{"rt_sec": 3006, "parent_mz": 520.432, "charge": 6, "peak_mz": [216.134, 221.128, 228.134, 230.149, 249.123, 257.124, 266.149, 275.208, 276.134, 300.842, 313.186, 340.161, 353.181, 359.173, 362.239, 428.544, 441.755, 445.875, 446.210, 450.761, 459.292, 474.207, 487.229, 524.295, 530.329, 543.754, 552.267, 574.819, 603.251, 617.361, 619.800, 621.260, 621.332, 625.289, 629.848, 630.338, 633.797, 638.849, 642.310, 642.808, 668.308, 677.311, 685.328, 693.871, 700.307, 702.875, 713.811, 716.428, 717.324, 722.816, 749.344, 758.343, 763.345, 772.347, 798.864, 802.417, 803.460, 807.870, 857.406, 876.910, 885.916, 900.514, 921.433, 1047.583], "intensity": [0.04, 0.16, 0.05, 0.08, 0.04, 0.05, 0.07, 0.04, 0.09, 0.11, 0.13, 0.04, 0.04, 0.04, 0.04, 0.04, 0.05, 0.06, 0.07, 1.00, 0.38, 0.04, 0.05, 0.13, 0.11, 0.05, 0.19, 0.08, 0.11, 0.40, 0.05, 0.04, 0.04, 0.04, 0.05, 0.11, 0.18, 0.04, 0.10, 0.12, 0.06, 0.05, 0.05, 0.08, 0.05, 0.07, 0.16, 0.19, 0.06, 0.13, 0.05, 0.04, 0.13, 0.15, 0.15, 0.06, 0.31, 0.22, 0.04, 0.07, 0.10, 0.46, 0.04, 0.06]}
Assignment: EGPAHEPKFQYC[+57.0215]VAVGAQTFPSVSAPSKK (confidence 0.99)
Explained intensity: 86%; From protein: Double-stranded RNA-specific adenosine deaminase (ADAR, P55265); Protein positions: 638-666; Taxon: Homo sapiens; Neutral mass: 3116.548 Da
Peak labels: 450.761: y9^2+; 900.514: y9; 617.361: y6; 459.292: y4; 803.460: y8; 807.870: b14^2+; 716.428: y7; 552.267: b10-H2O^2+; 633.797: b11-H2O^2+; 713.811: b12-H2O^2+; 221.128: internal TF-CO; 772.347: b13^2+; 798.864: b14-H2O^2+; 313.186: internal PSK; 763.345: b13-H2O^2+; 524.295: y10^2+; 722.816: b12^2+; 642.808: b11^2+; 603.251: b6-H2O; 630.338: y12-NH3^2+; 530.329: y5; 300.842: y9^3+; 885.916: b16^2+; 276.134: internal FQ; 574.819: y11^2+; 693.871: y14-H2O^2+; 230.149: y4^2+; 876.910: b16-H2O^2+; 702.875: y14^2+; 1047.583: y10; 700.307: b7-H2O; 228.134: internal AVG; 629.848: y12-H2O^2+; 257.124: internal GAQ; 441.755: y9-H2O^2+; 249.123: internal TF; 474.207: b5-H2O; 921.433: b17^2+; 362.239: y3; 621.260: b6; 638.849: y12^2+; 857.406: b15^2+; 216.134: internal SK; 275.208: y2

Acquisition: The sample comes from Homo sapiens. Sample details: strain: HEK-293T; material: cells. Proteolysis was carried out with trypsin. MS instrument: Q Exactive | fragmentation: HCD.